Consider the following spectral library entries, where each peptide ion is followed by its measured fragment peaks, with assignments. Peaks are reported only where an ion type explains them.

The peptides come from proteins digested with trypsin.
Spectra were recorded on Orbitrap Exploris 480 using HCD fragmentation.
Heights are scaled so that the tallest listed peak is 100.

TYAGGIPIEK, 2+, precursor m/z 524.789
Masse 129.10 Int. 5 y1-H2O+, Masse 136.08 Int. 19 imm(Y), Masse 207.11 Int. 3 internal YA-CO, Masse 211.14 Int. 2 internal IP, Masse 235.11 Int. 3 internal YA,
Masse 237.12 Int. 100 a2+, Masse 258.15 Int. 3 y2-H2O+, Masse 265.12 Int. 25 b2+, Masse 276.16 Int. 7 y2+, Masse 336.16 Int. 6 b3+,
Masse 340.19 Int. 7 internal PIE, Masse 486.29 Int. 53 y4+, Masse 656.40 Int. 5 y6+, Masse 713.42 Int. 28 y7+, Masse 784.46 Int. 70 y8+,
Masse 947.52 Int. 3 y9+
Conf.: 0.99

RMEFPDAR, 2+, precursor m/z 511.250
Masse 102.06 Int. 8 imm(E), Masse 120.08 Int. 5 imm(F), Masse 175.12 Int. 9 y1+, Masse 187.07 Int. 3 internal DA, Masse 229.13 Int. 3 y2-NH3+,
Masse 246.16 Int. 100 y2+, Masse 277.12 Int. 6 internal EF, Masse 417.19 Int. 6 b3+, Masse 502.73 Int. 10 precursor-NH3++, Masse 564.26 Int. 6 b4+,
Masse 605.30 Int. 5 y5+, Masse 759.31 Int. 11 b6-NH3+, Masse 776.34 Int. 98 b6+, Masse 847.38 Int. 3 b7+, Masse 865.39 Int. 8 y7+
Conf.: 0.99

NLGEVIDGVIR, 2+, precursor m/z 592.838
Masse 175.12 Int. 3 y1+, Masse 187.07 Int. 2 internal GE, Masse 200.14 Int. 66 a2+, Masse 211.11 Int. 2 b2-NH3+, Masse 228.13 Int. 28 b2+,
Masse 268.13 Int. 2 b3-NH3+, Masse 285.16 Int. 6 b3+, Masse 286.14 Int. 2 internal GEV, Masse 288.20 Int. 2 y2+, Masse 300.16 Int. 2 internal LGE,
Masse 386.20 Int. 2 a4+, Masse 397.17 Int. 4 b4-NH3+, Masse 414.20 Int. 10 b4+, Masse 444.29 Int. 22 y4+, Masse 485.27 Int. 2 a5+,
Masse 496.24 Int. 2 b5-NH3+, Masse 513.27 Int. 3 b5+, Masse 559.32 Int. 16 y5+, Masse 584.32 Int. 2 precursor-NH3++, Masse 672.40 Int. 35 y6+,
Masse 771.47 Int. 31 y7+, Masse 900.51 Int. 14 y8+, Masse 939.53 Int. 4 y9-H2O+, Masse 957.54 Int. 100 y9+
Conf.: 0.99